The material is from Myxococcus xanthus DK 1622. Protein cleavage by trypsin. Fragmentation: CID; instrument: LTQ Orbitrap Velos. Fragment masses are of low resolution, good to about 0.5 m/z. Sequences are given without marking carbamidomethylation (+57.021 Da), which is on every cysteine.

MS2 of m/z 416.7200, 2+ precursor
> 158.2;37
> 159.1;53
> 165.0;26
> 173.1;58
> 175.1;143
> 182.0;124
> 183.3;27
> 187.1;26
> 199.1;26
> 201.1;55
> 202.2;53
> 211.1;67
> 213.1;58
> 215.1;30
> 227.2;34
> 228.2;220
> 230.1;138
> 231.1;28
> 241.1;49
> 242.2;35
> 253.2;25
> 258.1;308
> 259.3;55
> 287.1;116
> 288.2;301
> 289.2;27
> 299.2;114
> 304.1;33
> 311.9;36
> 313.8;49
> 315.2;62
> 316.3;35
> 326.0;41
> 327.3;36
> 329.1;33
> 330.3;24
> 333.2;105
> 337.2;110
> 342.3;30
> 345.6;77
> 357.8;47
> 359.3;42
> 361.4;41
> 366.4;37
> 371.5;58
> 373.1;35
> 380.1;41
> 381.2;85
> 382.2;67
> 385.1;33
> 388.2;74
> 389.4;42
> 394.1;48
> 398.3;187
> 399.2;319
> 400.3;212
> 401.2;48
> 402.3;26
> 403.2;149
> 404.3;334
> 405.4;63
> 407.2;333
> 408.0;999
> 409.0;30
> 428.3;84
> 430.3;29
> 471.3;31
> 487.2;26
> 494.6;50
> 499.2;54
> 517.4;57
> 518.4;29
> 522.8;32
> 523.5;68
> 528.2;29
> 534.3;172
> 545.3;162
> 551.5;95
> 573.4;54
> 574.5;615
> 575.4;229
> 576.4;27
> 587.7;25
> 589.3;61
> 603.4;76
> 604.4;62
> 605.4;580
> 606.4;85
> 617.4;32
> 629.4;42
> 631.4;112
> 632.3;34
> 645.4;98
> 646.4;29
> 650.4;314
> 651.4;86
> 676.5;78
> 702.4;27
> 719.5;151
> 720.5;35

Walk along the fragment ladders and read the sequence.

Taking the precursor at m/z 416.7200 with its charge of 2+, we get a neutral mass of 831.425 Da.

The y ladder begins at 19.018 (water plus a proton) and is read from the C-terminus:
y1 175.1: +156.1 = R
y2 288.2: +113.1 = L/I
y3 403.2: +115.0 = D
y4 534.3: +131.1 = M
y5 605.4: +71.1 = A
y6 719.5: +114.1 = N
Last y ion to MH+: 112.9 = L/I

We read the b series from the N-terminus, starting from a proton (1.007):
b2 228.2: +227.2 = possibly A + R, or K/Q + V, or L/I + N
b3 299.2: +71.0 = A
b4 430.3: +131.1 = M
b5 545.3: +115.0 = D
Between the last b ion and the whole peptide (MH+ - H2O): 269.1 = possibly L/I + R

We match the spectrum to INAMDLR, calculated mass 831.427 Da. These steps cannot tell L from I.

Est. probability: 0.99
Fragment annotation: 175.1 y1 | 288.2 y2 | 403.2 y3 | 534.3 y4 | 605.4 y5 | 719.5 y6 | 228.2 b2 | 299.2 b3 | 430.3 b4 | 545.3 b5 | 702.4 y6-NH3 | 211.1 b2-NH3 | 408.0 prec-H2O++ | 606.4 y5 isotope | 720.5 y6 isotope